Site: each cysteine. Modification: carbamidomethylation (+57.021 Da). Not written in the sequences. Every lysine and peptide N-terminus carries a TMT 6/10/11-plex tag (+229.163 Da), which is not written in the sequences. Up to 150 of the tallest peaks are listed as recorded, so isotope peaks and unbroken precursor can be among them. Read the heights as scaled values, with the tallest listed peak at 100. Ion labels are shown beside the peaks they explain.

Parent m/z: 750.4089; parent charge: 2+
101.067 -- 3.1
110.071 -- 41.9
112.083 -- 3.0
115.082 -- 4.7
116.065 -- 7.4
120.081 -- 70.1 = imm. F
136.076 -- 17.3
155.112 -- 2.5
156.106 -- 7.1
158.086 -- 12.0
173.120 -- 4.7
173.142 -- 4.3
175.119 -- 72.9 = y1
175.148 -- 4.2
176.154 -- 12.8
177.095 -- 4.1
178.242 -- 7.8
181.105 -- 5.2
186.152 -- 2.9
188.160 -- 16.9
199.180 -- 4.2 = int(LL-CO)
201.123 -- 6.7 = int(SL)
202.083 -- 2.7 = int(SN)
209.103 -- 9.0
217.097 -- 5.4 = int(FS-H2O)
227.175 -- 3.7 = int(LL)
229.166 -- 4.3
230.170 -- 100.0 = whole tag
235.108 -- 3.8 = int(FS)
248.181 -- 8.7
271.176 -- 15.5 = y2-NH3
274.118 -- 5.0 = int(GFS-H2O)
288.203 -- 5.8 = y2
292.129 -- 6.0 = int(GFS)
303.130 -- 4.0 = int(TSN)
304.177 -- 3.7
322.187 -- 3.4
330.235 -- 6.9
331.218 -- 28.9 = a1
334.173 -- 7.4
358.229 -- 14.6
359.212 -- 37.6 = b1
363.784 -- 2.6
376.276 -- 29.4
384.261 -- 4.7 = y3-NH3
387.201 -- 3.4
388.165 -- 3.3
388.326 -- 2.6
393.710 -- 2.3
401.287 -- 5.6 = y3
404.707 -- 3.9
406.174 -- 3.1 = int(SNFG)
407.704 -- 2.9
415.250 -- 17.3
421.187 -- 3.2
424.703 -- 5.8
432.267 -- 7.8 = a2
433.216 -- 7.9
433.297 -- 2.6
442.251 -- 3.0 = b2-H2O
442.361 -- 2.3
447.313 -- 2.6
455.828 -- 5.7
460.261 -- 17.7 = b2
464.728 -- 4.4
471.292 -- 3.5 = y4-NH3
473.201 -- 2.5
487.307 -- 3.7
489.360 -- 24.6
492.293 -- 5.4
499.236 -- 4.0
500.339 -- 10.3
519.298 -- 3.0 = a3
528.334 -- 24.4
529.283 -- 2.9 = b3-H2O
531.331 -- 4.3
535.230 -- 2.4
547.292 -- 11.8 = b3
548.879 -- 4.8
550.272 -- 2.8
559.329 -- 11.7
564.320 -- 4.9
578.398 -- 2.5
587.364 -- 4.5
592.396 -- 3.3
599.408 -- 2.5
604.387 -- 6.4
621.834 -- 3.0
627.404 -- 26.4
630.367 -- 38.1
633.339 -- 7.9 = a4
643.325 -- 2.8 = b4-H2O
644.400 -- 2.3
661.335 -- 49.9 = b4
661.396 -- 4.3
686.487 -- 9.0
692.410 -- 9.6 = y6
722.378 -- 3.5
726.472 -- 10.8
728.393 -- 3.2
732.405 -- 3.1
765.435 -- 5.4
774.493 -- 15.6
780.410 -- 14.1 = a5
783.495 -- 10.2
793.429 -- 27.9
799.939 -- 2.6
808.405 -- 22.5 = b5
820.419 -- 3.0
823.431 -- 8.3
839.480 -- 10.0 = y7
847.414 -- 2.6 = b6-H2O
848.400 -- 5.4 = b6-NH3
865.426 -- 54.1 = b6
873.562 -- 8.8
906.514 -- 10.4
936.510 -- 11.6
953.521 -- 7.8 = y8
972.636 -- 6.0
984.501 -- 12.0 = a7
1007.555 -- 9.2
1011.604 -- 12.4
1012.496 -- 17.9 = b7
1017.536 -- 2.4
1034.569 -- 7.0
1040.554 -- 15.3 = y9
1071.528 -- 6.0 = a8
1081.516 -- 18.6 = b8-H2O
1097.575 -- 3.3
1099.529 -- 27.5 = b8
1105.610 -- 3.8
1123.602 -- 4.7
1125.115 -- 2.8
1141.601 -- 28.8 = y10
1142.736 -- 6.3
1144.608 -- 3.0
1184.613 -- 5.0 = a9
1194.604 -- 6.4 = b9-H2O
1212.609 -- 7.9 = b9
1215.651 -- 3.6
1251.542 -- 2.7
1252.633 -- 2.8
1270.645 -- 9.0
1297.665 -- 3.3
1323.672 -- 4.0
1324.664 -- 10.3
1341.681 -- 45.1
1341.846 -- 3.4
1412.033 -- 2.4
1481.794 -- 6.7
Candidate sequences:
#1 ETSNFGFSLLR, very high
Calculated mass: 1498.7983 Da
Error: +3.3 ppm
Intensity explained: 49%
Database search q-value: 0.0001
From protein: Protein Z-dependent protease inhibitor (SERPINA10, Q9UK55)
Protein positions: 78-88
Protein's organism: Homo sapiens
Order taken from the database: none

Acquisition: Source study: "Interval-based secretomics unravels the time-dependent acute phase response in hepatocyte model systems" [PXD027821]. The sample originates from Homo sapiens. Sample conditions: material: secretome (cell culture supernatant). Digest: trypsin. Recorded on Q Exactive.